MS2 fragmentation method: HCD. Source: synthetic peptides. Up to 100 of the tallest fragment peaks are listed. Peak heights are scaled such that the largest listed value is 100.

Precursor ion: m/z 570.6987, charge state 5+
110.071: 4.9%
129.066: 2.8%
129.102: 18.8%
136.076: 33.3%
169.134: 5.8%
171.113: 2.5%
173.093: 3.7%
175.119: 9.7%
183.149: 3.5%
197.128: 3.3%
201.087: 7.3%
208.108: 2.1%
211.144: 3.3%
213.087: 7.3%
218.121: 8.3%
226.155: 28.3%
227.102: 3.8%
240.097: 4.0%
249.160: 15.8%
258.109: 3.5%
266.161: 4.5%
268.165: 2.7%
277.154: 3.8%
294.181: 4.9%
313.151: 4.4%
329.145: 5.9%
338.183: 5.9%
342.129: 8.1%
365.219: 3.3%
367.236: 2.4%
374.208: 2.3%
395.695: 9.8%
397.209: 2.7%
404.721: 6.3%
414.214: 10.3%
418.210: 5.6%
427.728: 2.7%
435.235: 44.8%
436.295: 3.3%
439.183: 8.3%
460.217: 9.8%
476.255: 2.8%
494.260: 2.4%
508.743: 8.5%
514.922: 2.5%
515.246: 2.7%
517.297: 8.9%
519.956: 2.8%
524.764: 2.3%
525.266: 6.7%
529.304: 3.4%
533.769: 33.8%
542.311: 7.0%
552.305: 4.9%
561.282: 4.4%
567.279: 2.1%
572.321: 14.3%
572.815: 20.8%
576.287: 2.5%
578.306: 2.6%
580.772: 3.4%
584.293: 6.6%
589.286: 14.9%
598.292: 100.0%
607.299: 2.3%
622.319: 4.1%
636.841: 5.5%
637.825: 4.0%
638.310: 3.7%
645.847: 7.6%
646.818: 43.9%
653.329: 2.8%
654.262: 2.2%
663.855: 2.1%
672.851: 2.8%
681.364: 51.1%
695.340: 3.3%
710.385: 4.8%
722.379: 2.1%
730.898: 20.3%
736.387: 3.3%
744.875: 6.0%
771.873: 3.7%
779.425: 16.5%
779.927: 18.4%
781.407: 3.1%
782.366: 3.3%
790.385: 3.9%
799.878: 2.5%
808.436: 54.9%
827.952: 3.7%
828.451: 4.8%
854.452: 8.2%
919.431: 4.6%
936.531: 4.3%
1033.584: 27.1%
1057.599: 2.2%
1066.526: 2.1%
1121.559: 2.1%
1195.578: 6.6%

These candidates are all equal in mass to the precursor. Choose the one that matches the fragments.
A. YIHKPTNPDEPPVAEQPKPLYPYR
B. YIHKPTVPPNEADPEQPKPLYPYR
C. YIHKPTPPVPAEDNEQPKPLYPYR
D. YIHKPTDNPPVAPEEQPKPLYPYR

YIHKPTNPDEPPVAEQPKPLYPYR, choice A. Ion types: b and y; matched: 28 for A, 15 for B, 14 for C and 16 for D.

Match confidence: almost certain
Fragment ions: 110.071 [immonium H] | 136.076 [immonium Y] | 169.134 [int. PV-CO] | 171.113 [int. VA] | 173.093 [int. AE-CO] | 175.119 [y1] | 183.149 [int. PL-CO] | 197.128 [int. PV] | 201.087 [int. AE] | 211.144 [int. PL] | 213.087 [int. PD] | 218.121 [y3++] | 226.155 [int. KP] | 227.102 [int. EP] | 240.097 [int. EQ-H2O] | 249.160 [a2] | 258.109 [int. EQ] | 266.161 [int. HK] | 268.165 [int. PVA] | 277.154 [b2] | 294.181 [int. PPV] | 313.151 [int. PTN] | 329.145 [int. AEQ] | 338.183 [y2] | 342.129 [int. PDE] | 365.219 [int. PPVA] | 374.208 [int. PLY] | 397.209 [int. PVAE] | 404.721 [y6++] | 414.214 [b3] | 418.210 [y3-NH3] | 427.728 [b7++] | 435.235 [y3] | 436.295 [int. PKPL] | 439.183 [int. PDEP] | 476.255 [b8++] | 494.260 [int. PPVAE] | 517.297 [y8++] | 519.956 [y13+++] | 524.764 [b9-H2O++] | 525.266 [int. PVAEQ] | 533.769 [b9++] | 542.311 [b4] | 552.305 [y14+++] | 572.815 [y9-NH3++] | 589.286 [b10-H2O++] | 622.319 [int. PPVAEQ] | 636.841 [y10-H2O++] | 638.310 [b11-NH3++] | 645.847 [y10++] | 646.818 [b11++] | 672.851 [y11-NH3++] | 681.364 [y11++] | 695.340 [b12++] | 722.379 [y12-NH3++] | 730.898 [y12++] | 744.875 [b13++] | 779.425 [y13++] | 779.927 [y13++ 13C] | 808.436 [y6] | 827.952 [y14++] | 828.451 [y14++ 13C] | 854.452 [b7] | 936.531 [y7] | 1033.584 [y8] | 1066.526 [b9] | 1195.578 [b10]